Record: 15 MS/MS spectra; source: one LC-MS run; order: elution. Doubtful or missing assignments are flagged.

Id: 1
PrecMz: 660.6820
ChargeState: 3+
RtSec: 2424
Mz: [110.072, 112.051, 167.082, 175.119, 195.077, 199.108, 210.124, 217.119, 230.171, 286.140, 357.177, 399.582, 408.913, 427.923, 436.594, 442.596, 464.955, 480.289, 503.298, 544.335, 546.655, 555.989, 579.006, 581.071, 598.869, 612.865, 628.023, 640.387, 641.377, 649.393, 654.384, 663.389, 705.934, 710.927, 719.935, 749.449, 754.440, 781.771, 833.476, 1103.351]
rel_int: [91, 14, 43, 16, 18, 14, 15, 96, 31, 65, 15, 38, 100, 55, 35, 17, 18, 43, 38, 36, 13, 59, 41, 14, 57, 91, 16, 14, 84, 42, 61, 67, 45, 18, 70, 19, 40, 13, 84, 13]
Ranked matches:
1. (tmt)-RK(tmt)EGTGHTLSAS(ph)PT	fair
2. (tmt)-RK(tmt)EGTGHTLS(ph)ASPT	speculative
3. (tmt)-RK(tmt)EGTGHT(ph)LSASPT	speculative
Assignments under the best match: imm(H) = 110.072 | y2-H2O = 199.108 | y2 = 217.119 | cleaved tag = 230.171 | y3-H3PO4 = 286.140 | y4-H3PO4 = 357.177 | b6^2 = 544.335 | b7^2 = 612.865 | prec-H3PO4^3 = 628.023 | b8-H2O^2 = 654.384 | b8^2 = 663.389 | b9-H2O^2 = 710.927 | b9^2 = 719.935 | b10-H2O^2 = 754.440 | b12-H3PO4^2 = 833.476

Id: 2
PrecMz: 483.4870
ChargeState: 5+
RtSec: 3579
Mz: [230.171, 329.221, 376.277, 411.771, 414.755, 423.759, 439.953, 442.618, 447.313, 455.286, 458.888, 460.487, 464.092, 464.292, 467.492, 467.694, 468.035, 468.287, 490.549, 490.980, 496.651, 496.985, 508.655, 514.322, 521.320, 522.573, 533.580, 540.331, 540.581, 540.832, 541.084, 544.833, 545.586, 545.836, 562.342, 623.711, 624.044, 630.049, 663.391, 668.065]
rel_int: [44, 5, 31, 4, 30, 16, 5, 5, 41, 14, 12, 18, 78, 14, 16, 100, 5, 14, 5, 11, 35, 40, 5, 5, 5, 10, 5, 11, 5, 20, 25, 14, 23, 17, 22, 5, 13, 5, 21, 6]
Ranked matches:
1. (tmt)-K(tmt)GS(ph)DK(tmt)RPTLTDAK(tmt)	tentative
2. (tmt)-K(tmt)GSDK(tmt)RPT(ph)LTDAK(tmt)	tentative
Assignments under the best match: cleaved tag = 230.171 | y1 = 376.277 | b4-H3PO4^2 = 414.755 | y2 = 447.313 | y9^3 = 496.651 | y9^3 13C = 496.985 | y3 = 562.342 | y4 = 663.391

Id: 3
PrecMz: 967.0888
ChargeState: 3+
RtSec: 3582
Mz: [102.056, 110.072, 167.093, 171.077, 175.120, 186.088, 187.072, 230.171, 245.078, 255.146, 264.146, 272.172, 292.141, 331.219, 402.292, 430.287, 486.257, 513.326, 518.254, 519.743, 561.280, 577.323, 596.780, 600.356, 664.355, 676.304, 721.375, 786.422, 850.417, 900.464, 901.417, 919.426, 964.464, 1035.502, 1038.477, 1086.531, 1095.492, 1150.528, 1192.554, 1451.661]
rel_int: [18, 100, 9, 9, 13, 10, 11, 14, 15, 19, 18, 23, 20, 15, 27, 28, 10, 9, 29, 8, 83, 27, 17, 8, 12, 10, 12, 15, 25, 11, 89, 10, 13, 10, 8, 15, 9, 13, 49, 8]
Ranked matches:
1. (tmt)-TVM(ox)SGENADEASTAPGHPQDGS(ph)YPR	firm
Theoretical neutral mass: 2898.2330 Da; Error: +4.0 ppm
Assignments: imm(E) = 102.056 | imm(H) = 110.072 | y1 = 175.120 | int. NA = 186.088 | int. GE = 187.072 | cleaved tag = 230.171 | int. DE = 245.078 | y2-NH3 = 255.146 | y2 = 272.172 | int. PGH = 292.141 | b1 = 331.219 | a2 = 402.292 | b2 = 430.287 | b3-CH4SO = 513.326 | y9-H3PO4^2 = 519.743 | y5-H3PO4 = 561.280 | b3 = 577.323 | y11-H3PO4^2 = 596.780 | b4-CH4SO = 600.356 | b4 = 664.355 | y6-H3PO4 = 676.304 | b5 = 721.375 | b6-CH4SO = 786.422 | b6 = 850.417 | b7-CH4SO = 900.464 | y8-H3PO4 = 901.417 | b7 = 964.464 | b8 = 1035.502 | y9-H3PO4 = 1038.477 | b9-CH4SO = 1086.531 | y10-H3PO4 = 1095.492 | b9 = 1150.528 | y11-H3PO4 = 1192.554 | y14-H3PO4 = 1451.661

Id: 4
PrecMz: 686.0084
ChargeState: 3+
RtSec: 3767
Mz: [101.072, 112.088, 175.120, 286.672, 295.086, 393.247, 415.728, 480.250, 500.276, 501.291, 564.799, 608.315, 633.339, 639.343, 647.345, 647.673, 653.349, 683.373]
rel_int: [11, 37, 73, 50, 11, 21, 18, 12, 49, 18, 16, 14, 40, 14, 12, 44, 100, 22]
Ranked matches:
1. (tmt)-RADQLADESLES(ph)TRR	tentative
2. (tmt)-RADQLADESLEST(ph)RR	speculative
Assignments under the best match: imm(Q) = 101.072 | imm(R-NH3) = 112.088 | y1 = 175.120 | b3^2 = 286.672 | y7-H3PO4^2 = 415.728 | y8-H3PO4^2 = 480.250 | b7^2 = 500.276 | y4-H3PO4 = 501.291 | b8^2 = 564.799 | b9^2 = 608.315 | prec-H3PO4^3 = 653.349 | b4-NH3 = 683.373

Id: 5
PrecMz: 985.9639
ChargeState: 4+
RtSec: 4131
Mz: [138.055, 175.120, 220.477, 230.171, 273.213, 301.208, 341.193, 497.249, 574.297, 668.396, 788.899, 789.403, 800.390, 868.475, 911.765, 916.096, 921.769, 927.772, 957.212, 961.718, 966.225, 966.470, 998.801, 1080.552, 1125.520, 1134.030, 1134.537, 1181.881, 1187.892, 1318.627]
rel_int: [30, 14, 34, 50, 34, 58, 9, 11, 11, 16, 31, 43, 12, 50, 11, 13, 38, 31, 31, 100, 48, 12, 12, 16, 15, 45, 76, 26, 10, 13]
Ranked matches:
1. (tmt)-APAGAAAEPDPSRSS(ph)PGPGPREEEASGTTTPEAEAAGR	fair
2. (tmt)-APAGAAAEPDPS(ph)RSSPGPGPREEEASGTTTPEAEAAGR	speculative
Assignments under the best match: y1 = 175.120 | cleaved tag = 230.171 | a1 = 273.213 | b1 = 301.208 | int. PSR = 341.193 | y6 = 574.297 | b6 = 668.396 | b15-H3PO4^2 = 788.899 | b15-H3PO4^2 13C = 789.403 | y8 = 800.390 | b8 = 868.475 | b10 = 1080.552 | y23-NH3^2 = 1125.520 | y23^2 = 1134.030 | y23^2 13C = 1134.537 | y14 = 1318.627

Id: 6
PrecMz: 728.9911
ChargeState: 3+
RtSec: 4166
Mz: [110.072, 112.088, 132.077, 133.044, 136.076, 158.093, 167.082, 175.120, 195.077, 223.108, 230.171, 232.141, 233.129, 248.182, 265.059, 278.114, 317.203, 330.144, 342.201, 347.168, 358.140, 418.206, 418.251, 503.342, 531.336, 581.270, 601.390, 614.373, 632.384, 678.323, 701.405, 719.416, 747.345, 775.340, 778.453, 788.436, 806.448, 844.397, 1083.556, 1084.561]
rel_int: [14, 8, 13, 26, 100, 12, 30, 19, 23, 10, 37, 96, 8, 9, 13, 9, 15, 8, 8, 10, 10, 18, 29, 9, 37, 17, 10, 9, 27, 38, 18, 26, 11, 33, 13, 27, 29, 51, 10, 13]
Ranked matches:
1. (tmt)-STLTSSYNC(cam)PS(ph)PYADGR	firm
Theoretical neutral mass: 2183.9398 Da; Error: +5.4 ppm
Assignments: imm(R-NH3) = 112.088 | imm(C(cam)) = 133.044 | imm(Y) = 136.076 | y1-NH3 = 158.093 | y1 = 175.120 | cleaved tag = 230.171 | y2 = 232.141 | int. PS(ph) = 265.059 | int. YN = 278.114 | b1 = 317.203 | y3-NH3 = 330.144 | y3 = 347.168 | y4 = 418.206 | b2 = 418.251 | a3 = 503.342 | b3 = 531.336 | y5 = 581.270 | b4-H2O = 614.373 | b4 = 632.384 | y6 = 678.323 | b5-H2O = 701.405 | b5 = 719.416 | y7-H3PO4 = 747.345 | a6 = 778.453 | b6-H2O = 788.436 | b6 = 806.448 | y8-H3PO4 = 844.397 | b8 = 1083.556 | b8 13C = 1084.561

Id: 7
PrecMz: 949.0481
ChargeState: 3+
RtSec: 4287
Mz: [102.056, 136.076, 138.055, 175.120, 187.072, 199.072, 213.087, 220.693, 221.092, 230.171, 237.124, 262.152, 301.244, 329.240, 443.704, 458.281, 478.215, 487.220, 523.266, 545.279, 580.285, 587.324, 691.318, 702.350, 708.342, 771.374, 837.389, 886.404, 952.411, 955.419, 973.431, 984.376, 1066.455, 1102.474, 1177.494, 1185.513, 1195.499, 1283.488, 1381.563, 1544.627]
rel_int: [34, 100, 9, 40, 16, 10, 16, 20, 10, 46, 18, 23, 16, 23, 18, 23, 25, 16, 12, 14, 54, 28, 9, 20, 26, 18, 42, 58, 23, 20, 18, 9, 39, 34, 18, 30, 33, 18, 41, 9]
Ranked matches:
1. (tmt)-VEEDS(ph)DSETYGEENDEQGNFSR	firm
Theoretical neutral mass: 2844.1086 Da; Error: +4.9 ppm
Assignments: imm(E) = 102.056 | imm(Y) = 136.076 | y1 = 175.120 | int. GE = 187.072 | int. YG = 221.092 | cleaved tag = 230.171 | y2 = 262.152 | a1 = 301.244 | b1 = 329.240 | b2 = 458.281 | y4 = 523.266 | y5 = 580.285 | b3 = 587.324 | y6-NH3 = 691.318 | b4 = 702.350 | y6 = 708.342 | b5-H3PO4 = 771.374 | y7 = 837.389 | b6-H3PO4 = 886.404 | y8 = 952.411 | b7-H3PO4 = 973.431 | b6 = 984.376 | y9 = 1066.455 | b8-H3PO4 = 1102.474 | y10-H2O = 1177.494 | y10 = 1195.499 | b9-H2O = 1283.488 | y12 = 1381.563 | y13 = 1544.627

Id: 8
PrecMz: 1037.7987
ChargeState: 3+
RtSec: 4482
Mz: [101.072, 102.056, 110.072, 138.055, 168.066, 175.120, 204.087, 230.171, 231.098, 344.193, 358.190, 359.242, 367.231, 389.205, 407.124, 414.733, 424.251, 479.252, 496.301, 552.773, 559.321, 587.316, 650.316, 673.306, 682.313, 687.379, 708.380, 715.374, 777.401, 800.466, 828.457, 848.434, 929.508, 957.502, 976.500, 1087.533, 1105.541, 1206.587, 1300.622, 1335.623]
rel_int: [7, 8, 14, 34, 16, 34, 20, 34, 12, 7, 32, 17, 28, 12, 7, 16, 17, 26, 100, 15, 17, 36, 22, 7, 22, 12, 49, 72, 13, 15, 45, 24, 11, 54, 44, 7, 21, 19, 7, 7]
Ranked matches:
1. (tmt)-HGYQLEM(ox)GSDVDTETEGAAS(ph)PDHALR	firm
Theoretical neutral mass: 3110.3491 Da; Error: +8.1 ppm
Assignments: imm(Q) = 101.072 | imm(E) = 102.056 | imm(H) = 110.072 | y1 = 175.120 | cleaved tag = 230.171 | int. TE = 231.098 | b4^2 = 358.190 | y3 = 359.242 | b1 = 367.231 | y7-H3PO4^2 = 389.205 | int. M(ox)GSD = 407.124 | b5^2 = 414.733 | b2 = 424.251 | b6^2 = 479.252 | y4 = 496.301 | b7^2 = 552.773 | a3 = 559.321 | b3 = 587.316 | b10-H2O^2 = 673.306 | b10^2 = 682.313 | a4 = 687.379 | y6 = 708.380 | b4 = 715.374 | y7-H3PO4 = 777.401 | a5 = 800.466 | b5 = 828.457 | y8-H3PO4 = 848.434 | a6 = 929.508 | b6 = 957.502 | y10-H3PO4 = 976.500 | y11-H3PO4 = 1105.541 | y12-H3PO4 = 1206.587 | y13-H3PO4 = 1335.623

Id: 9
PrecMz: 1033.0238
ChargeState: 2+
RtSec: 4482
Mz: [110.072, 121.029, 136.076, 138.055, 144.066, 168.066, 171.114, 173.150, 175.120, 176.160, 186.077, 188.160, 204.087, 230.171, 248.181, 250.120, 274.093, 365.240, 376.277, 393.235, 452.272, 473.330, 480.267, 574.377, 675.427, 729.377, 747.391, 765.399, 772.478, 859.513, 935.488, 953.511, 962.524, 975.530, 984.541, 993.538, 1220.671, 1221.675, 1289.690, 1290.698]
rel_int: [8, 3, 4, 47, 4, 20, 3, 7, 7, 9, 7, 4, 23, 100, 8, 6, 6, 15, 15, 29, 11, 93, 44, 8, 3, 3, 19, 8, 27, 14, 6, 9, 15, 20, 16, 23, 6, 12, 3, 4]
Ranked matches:
1. (tmt)-YSPTS(ph)PTYSPTTPK(tmt)	fair
2. (tmt)-YSPTSPT(ph)YSPTTPK(tmt)	speculative
3. (tmt)-YSPT(ph)SPTYSPTTPK(tmt)	speculative
Assignments under the best match: imm(Y) = 136.076 | cleaved tag = 230.171 | a1 = 365.240 | y1 = 376.277 | b1 = 393.235 | a2 = 452.272 | y2 = 473.330 | b2 = 480.267 | y3 = 574.377 | y4 = 675.427 | b5-H3PO4 = 747.391 | y5 = 772.478 | y6 = 859.513 | y9 = 1220.671 | y10-H3PO4 = 1289.690 | y10-H3PO4 13C = 1290.698

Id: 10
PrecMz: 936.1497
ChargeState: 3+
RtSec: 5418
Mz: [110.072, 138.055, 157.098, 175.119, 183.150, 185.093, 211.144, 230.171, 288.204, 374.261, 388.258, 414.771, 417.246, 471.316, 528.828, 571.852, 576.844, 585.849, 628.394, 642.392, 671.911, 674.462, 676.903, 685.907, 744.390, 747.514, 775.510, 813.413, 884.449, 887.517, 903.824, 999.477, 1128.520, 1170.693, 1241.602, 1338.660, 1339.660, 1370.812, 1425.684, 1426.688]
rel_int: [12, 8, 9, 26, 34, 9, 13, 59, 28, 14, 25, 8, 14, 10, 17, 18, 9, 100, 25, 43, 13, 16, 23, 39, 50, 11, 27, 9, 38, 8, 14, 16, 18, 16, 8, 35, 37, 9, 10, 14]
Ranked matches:
1. (tmt)-SK(tmt)TPPSNLSPIEDAS(ph)PTEELR	firm
Theoretical neutral mass: 2805.4203 Da; Error: +2.5 ppm
Assignments: int. PS-CO = 157.098 | y1 = 175.119 | int. PI-CO = 183.150 | int. PS = 185.093 | int. PI = 211.144 | cleaved tag = 230.171 | y2 = 288.204 | b3^2 = 388.258 | y3 = 417.246 | b6^2 = 528.828 | b7-H2O^2 = 576.844 | b7^2 = 585.849 | b8^2 = 642.392 | b2 = 674.462 | b9-H2O^2 = 676.903 | b9^2 = 685.907 | y6 = 744.390 | a3 = 747.514 | b3 = 775.510 | y7-H3PO4 = 813.413 | y8-H3PO4 = 884.449 | y9-H3PO4 = 999.477 | y10-H3PO4 = 1128.520 | b7 = 1170.693 | y11-H3PO4 = 1241.602 | y12-H3PO4 = 1338.660 | y12-H3PO4 13C = 1339.660 | b9 = 1370.812 | y13-H3PO4 = 1425.684 | y13-H3PO4 13C = 1426.688

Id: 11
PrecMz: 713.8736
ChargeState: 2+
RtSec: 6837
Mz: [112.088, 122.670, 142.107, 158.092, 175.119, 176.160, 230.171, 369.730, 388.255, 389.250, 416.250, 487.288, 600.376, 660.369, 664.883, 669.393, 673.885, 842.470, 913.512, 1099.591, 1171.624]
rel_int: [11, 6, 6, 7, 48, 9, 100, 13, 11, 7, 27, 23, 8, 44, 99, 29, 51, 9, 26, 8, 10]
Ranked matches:
1. (tmt)-WALS(ph)PSSTLR	firm
Theoretical neutral mass: 1425.7220 Da; Error: +7.4 ppm
Assignments: imm(R-NH3) = 112.088 | y1-NH3 = 158.092 | y1 = 175.119 | cleaved tag = 230.171 | a1 = 388.255 | y3 = 389.250 | b1 = 416.250 | b2 = 487.288 | b3 = 600.376 | y6 = 660.369 | prec-H3PO4^2 = 664.883 | b4-H3PO4 = 669.393 | y8-H3PO4 = 842.470 | y9-H3PO4 = 913.512

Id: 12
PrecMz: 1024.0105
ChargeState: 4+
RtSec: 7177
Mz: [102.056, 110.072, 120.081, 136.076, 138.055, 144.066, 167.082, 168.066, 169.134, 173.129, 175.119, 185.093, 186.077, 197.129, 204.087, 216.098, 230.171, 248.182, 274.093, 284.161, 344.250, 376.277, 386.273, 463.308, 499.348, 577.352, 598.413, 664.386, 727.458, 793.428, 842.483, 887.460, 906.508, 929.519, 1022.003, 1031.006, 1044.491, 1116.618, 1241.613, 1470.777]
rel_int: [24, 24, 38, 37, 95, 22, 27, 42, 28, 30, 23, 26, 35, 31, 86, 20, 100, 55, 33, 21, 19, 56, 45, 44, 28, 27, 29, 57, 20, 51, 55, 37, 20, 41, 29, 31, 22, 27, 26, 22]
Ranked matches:
1. (tmt)-RPSQSSQVSESSLSSFT(ph)PPLSGINTSESLESNSK(tmt)	speculative
2. (tmt)-RPSQSSQVSESSLSSFTPPLSGINTSES(ph)LESNSK(tmt)	speculative
3. (tmt)-RPSQSSQVSESSLSSFTPPLSGINTS(ph)ESLESNSK(tmt)	speculative
Assignments under the best match: imm(E) = 102.056 | imm(F) = 120.081 | cleaved tag = 230.171 | y1 = 376.277 | b1 = 386.273 | y2 = 463.308 | y3 = 577.352 | y4 = 664.386 | y5 = 793.428 | y6 = 906.508 | b17-NH3^2 = 1044.491

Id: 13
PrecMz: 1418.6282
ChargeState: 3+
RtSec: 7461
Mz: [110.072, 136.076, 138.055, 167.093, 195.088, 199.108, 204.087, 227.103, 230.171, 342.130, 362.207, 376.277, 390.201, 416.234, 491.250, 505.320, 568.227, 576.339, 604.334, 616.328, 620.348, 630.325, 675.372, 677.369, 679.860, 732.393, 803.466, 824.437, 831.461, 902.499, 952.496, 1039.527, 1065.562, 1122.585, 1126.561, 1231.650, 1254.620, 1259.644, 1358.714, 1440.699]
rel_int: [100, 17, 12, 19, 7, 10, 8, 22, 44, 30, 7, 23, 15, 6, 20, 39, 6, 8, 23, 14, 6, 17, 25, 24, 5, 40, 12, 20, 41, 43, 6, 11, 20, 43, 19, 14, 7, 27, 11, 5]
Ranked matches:
1. (tmt)-C(cam)TIAGVAYGHVPEPEDYGC(cam)S(ph)PDEWQSSQFGDEK(tmt)	fair
2. (tmt)-C(cam)TIAGVAYGHVPEPEDY(ph)GC(cam)SPDEWQSSQFGDEK(tmt)	speculative
Assignments under the best match: imm(H) = 110.072 | imm(Y) = 136.076 | int. GH-CO = 167.093 | int. GH = 195.088 | int. PE-CO = 199.108 | int. PE = 227.103 | cleaved tag = 230.171 | int. PED = 342.130 | a1 = 362.207 | y1 = 376.277 | b1 = 390.201 | b2 = 491.250 | y2 = 505.320 | int. PEPED = 568.227 | a3 = 576.339 | b3 = 604.334 | y3 = 620.348 | b10^2 = 630.325 | b4 = 675.372 | y4 = 677.369 | b11^2 = 679.860 | b5 = 732.393 | a6 = 803.466 | y5 = 824.437 | b6 = 831.461 | b7 = 902.499 | y6 = 952.496 | y7 = 1039.527 | b8 = 1065.562 | b9 = 1122.585 | y8 = 1126.561 | a10 = 1231.650 | y9 = 1254.620 | b10 = 1259.644 | b11 = 1358.714 | y10 = 1440.699

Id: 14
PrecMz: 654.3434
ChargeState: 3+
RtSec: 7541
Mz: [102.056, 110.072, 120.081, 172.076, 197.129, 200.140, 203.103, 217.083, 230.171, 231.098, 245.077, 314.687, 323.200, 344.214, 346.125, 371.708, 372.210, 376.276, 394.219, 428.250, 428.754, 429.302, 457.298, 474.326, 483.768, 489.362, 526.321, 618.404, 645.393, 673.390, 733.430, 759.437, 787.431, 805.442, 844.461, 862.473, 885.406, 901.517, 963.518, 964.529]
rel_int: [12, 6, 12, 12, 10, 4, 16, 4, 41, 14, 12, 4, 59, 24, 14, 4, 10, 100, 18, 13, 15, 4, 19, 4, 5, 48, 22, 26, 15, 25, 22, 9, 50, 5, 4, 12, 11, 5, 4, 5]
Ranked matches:
1. (tmt)-NLS(ph)FNITEDELK(tmt)	firm
Theoretical neutral mass: 1959.9960 Da; Error: +6.3 ppm
Assignments: imm(E) = 102.056 | imm(F) = 120.081 | int. TE-CO = 203.103 | int. ED-CO = 217.083 | cleaved tag = 230.171 | int. TE = 231.098 | int. ED = 245.077 | b1 = 344.214 | int. TED = 346.125 | y1 = 376.276 | a2 = 429.302 | b2 = 457.298 | y2 = 489.362 | b3-H3PO4 = 526.321 | y3 = 618.404 | b4-H3PO4 = 673.390 | y4 = 733.430 | b5-H3PO4 = 787.431 | y5-H2O = 844.461 | y5 = 862.473 | b5 = 885.406 | y6 = 963.518

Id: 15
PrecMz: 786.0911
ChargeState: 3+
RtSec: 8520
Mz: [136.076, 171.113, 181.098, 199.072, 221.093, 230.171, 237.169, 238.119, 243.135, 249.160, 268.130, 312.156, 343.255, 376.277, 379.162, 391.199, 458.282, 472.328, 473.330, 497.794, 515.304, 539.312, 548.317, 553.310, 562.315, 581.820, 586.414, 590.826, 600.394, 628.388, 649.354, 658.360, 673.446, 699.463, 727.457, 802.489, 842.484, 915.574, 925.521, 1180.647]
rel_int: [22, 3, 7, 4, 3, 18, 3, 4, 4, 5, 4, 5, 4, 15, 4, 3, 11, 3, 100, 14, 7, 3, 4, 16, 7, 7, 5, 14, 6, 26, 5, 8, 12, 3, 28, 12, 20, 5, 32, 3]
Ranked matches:
1. (tmt)-LDGLVDT(ph)PTGYIESLPK(tmt)	good
2. (tmt)-LDGLVDTPT(ph)GYIESLPK(tmt)	speculative
Theoretical neutral mass: 2355.2380 Da; Error: +5.7 ppm
Assignments under the best match: imm(Y) = 136.076 | int. GL = 171.113 | int. GY = 221.093 | cleaved tag = 230.171 | y2^2 = 237.169 | int. IE = 243.135 | b1 = 343.255 | y1 = 376.277 | b2 = 458.282 | y2 = 473.330 | b3 = 515.304 | y3 = 586.414 | a4 = 600.394 | b4 = 628.388 | y4 = 673.446 | a5 = 699.463 | b5 = 727.457 | y5 = 802.489 | b6 = 842.484 | y6 = 915.574 | b7-H3PO4 = 925.521 | b10-H3PO4 = 1180.647

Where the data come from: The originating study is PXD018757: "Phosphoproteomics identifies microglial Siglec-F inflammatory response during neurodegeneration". This one is from Mus musculus. Experimental condition: method: TMT labelled, phosphopeptide enrichment, LC-MS/MS. Protease used: trypsin. Fragmentation by HCD.